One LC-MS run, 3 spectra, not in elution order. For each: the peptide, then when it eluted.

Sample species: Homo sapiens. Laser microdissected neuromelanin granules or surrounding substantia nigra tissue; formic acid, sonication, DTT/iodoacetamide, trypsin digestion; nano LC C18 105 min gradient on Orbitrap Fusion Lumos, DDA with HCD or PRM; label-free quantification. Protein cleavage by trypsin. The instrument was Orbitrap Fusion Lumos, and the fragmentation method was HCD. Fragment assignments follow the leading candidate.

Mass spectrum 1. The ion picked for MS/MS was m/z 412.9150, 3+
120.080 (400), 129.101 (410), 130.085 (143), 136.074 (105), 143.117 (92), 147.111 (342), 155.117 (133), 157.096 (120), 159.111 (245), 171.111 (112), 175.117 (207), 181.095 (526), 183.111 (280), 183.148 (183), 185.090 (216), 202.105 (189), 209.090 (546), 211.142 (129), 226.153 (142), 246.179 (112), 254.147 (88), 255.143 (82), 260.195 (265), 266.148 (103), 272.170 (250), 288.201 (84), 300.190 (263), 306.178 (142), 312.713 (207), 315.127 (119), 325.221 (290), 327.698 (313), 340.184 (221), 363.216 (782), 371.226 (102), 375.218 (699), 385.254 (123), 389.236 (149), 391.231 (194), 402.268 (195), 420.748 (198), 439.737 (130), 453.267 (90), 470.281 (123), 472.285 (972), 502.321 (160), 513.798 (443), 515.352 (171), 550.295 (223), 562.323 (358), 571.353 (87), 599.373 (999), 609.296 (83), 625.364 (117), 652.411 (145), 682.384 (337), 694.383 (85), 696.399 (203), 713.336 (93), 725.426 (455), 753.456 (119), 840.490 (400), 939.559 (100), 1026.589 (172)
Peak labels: 129.101 [y1-H2O+], 130.085 [y1-NH3+], 147.111 [y1+], 183.148 [a2+], 211.142 [b2+], 246.179 [y2+], 375.218 [y10+++], 402.268 [y3+], 420.748 [y7++], 470.281 [y8++], 513.798 [y9++], 515.352 [y4+], 562.323 [y10++], 609.296 [internal PSVSTH], 652.411 [y5+], 753.456 [y6+], 840.490 [y7+], 939.559 [y8+], 1026.589 [y9+]
Proposed peptides:
1. IPSVSTHIK(fo)VK, 90%
RT (min): 37.1

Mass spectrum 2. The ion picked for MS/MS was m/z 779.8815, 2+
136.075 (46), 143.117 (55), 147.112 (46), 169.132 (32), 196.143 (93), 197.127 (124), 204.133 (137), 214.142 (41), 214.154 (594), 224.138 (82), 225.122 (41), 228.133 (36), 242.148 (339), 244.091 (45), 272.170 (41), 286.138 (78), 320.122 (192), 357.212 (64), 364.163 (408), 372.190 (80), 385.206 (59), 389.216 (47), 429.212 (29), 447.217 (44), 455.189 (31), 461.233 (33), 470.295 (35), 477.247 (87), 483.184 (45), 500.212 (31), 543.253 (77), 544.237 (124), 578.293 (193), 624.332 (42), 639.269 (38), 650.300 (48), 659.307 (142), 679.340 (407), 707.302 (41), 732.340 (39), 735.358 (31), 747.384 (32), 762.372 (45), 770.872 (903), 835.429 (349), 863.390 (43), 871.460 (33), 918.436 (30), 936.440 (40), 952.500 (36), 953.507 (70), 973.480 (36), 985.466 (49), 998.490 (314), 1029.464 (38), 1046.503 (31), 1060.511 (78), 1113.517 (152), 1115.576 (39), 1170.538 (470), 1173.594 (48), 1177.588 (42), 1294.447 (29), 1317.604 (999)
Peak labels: 136.075 [imm Y], 147.112 [y1+], 204.133 [y2+], 214.154 [a2+], 224.138 [b2-H2O+], 225.122 [b2-NH3+], 242.148 [b2+], 320.122 [internal FGD], 364.163 [y3+], 372.190 [b3-NH3+], 389.216 [b3+], 429.212 [b4-NH3+], 477.247 [y4+], 483.184 [internal FGDY], 543.253 [b5-H2O+], 544.237 [b5-NH3+], 578.293 [y5+], 650.300 [y11-H2O++], 659.307 [y11++], 679.340 [y6+], 707.302 [b6-NH3+], 770.872 [prec-H2O++], 835.429 [y7+], 863.390 [b7-NH3+], 998.490 [y8+], 1113.517 [y9+], 1170.538 [y10+], 1177.588 [b10-H2O+], 1317.604 [y11+]
Proposed peptides:
1. QIFGDYK(fo)TTIC(cam)GK, 90%
RT (min): 63.0

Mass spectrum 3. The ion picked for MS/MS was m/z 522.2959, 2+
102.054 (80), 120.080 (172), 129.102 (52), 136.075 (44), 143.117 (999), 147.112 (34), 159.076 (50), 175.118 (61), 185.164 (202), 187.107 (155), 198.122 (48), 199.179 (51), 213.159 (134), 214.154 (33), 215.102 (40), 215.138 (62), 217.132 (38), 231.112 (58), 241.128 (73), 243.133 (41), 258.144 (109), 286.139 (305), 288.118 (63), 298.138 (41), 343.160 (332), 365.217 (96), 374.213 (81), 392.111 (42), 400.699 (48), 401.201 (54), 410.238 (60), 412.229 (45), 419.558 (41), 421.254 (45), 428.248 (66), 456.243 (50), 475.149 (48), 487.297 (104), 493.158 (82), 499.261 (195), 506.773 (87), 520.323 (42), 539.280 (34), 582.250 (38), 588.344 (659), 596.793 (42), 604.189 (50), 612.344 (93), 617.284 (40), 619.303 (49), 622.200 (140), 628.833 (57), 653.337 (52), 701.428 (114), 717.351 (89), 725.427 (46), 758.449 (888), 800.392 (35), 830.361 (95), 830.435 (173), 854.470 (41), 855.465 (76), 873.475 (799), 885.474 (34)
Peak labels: 143.117 [a1+], 175.118 [y1+], 215.138 [internal IT], 258.144 [a2+], 286.139 [b2+], 343.160 [b3+], 374.213 [y3+], 428.248 [a4+], 456.243 [b4+], 487.297 [y4+], 539.280 [b5-H2O+], 588.344 [y5+], 701.428 [y6+], 758.449 [y7+], 855.465 [y8-H2O+], 873.475 [y8+]
Proposed peptides:
1. (cam)-IDGITIQAR, 85%
2. something unlisted, 15%
RT (min): 47.1